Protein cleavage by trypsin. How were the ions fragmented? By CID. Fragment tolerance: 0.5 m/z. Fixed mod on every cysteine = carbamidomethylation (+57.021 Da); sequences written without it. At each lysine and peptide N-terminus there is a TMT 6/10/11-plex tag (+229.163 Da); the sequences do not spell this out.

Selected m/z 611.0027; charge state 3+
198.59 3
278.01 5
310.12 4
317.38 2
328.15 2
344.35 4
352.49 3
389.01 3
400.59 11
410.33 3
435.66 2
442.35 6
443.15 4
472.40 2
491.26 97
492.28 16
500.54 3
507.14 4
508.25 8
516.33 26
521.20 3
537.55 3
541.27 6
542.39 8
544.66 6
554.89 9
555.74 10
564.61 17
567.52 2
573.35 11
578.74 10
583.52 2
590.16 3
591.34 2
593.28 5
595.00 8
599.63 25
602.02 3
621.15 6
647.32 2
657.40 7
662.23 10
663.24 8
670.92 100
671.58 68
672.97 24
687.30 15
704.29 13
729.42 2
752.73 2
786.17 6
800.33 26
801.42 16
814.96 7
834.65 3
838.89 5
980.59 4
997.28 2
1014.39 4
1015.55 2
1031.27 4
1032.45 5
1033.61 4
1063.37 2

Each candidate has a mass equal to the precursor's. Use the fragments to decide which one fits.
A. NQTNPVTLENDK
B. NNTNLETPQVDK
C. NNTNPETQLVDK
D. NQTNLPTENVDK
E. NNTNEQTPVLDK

(D)

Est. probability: 99%
Explained peaks: 491.26 (y2), 704.29 (y4), 516.33 (y7++), 472.40 (b2), 687.30 (b4), 800.33 (b5), 564.61 (b8++), 670.92 (b10++), 555.74 (b8-H2O++ or b8-NH3++), 492.28 (y2 isotope), 801.42 (b5 isotope)